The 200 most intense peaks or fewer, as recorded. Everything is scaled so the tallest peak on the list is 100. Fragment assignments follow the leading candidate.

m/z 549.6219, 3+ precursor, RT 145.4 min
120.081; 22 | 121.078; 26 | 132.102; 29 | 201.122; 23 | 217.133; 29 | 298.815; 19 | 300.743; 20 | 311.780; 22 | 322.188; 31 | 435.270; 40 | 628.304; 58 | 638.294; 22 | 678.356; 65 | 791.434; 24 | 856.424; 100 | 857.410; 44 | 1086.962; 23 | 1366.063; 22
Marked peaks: b7 at 856.424 | y5 at 678.356 | b5 at 628.304 | y3 at 435.270 | y2 at 322.188 | y6 at 791.434 | immonium F at 120.081
Matches:
1. LRENDLDINELFR - 90%
Modified residues: none; Theoretical neutral mass: 1645.8424 Da; Protein: MPN domain-containing protein (LOC112293506, A9TB60); Location: 109-121; Species: Physcomitrium patens; Stretches of unproven order: L1-D5, L6-D7, N9-E10, F12-R13

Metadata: Species sampled: Physcomitrium patens. Sample conditions: material: protonema; treatment: high light; time: 1 h; mixed genotypes: wild type background (plastid roGFP2 sensor line) and gr1 knockout. For digestion, trypsin was used. Acquisition: HCD on Q Exactive.